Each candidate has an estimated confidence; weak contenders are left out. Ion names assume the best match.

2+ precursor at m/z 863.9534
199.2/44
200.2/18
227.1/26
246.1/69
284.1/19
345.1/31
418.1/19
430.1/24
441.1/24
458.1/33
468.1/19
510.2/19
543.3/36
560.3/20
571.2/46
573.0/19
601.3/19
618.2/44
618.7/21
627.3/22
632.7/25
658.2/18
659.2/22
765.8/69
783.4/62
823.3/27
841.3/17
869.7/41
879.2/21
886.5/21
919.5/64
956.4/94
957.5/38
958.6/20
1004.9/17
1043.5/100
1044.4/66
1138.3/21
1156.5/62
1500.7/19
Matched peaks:
- 246.1: y2 +AR
- 418.1: y4 +GD
- 618.2: y6 +SI
- 430.1: y8 2+ +QI
- 956.4: y9 +P
- 1043.5: y10 +S
- 1156.5: y11 +I
- 1500.7: y14 +DND
- 227.1: b2 +II
- 571.2: b5 +DND
- 601.3: y6-NH3
- 841.3: y8-H2O
- 627.3: y12-H2O 2+
- 199.2: a2
- 957.5: y9 isotope
- 1044.4: y10 isotope
Ranked matches:
1. IIDNDISPQISIGDAR - very high, 99%
Molecular formula: C73H123N21O27
Calculated mass: 1725.8897 Da
Precursor mass error: +1.5 ppm
Neutral mass: 1725.892 Da

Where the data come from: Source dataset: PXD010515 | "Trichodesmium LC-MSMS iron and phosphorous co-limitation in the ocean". The material is from Trichodesmium erythraeum IMS101. Sample details: strain: IMS101. The digesting enzyme was trypsin. The mass spectrometer was Orbitrap Fusion. Fragment m/z values are accurate only to about 0.5.